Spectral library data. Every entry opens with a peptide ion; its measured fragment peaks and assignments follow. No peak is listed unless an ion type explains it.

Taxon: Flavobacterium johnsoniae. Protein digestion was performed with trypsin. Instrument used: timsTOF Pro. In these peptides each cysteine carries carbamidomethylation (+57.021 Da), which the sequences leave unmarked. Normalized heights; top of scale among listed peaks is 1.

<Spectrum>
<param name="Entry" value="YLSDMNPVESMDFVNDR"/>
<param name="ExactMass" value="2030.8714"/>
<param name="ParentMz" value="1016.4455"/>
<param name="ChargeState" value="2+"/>
<productMz>2031.878 1308.599 1112.459 1007.918 965.427 920.419 879.379 724.295 707.281 696.303 650.323 610.255 503.250 479.211 461.205 448.149 290.143 277.153 249.159</productMz>
<i>1.00 0.29 0.16 0.09 0.08 0.08 0.09 0.09 0.08 0.08 0.10 0.22 0.08 0.11 0.09 0.09 0.12 0.08 0.21</i>
<label>"prec" "y11" "y9" "prec-NH3++" "y8-H2O" "b8" "y7-NH3" "b6" "b6-NH3" "a6" "y5" "b5" "y4" "b4" "b4-H2O" "SDMN internal" "y2" "b2" "a2"</label>
</Spectrum>
ID confidence: 99%

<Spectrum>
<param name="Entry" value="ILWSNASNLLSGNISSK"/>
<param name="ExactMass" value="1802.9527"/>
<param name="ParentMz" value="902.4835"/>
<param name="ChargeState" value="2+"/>
<productMz>1577.806 1190.629 1119.606 805.444 780.897 755.361 692.350 668.338 605.317 413.252 386.203 321.178</productMz>
<i>1.00 0.26 0.13 0.58 0.14 0.29 0.81 0.33 0.16 0.18 0.14 0.19</i>
<label>"y15" "y12" "y11" "y8" "y15-NH3++" "b7-NH3" "y7" "b6-NH3" "y6" "b3" "ASNL internal" "y3"</label>
</Spectrum>
ID confidence: 99%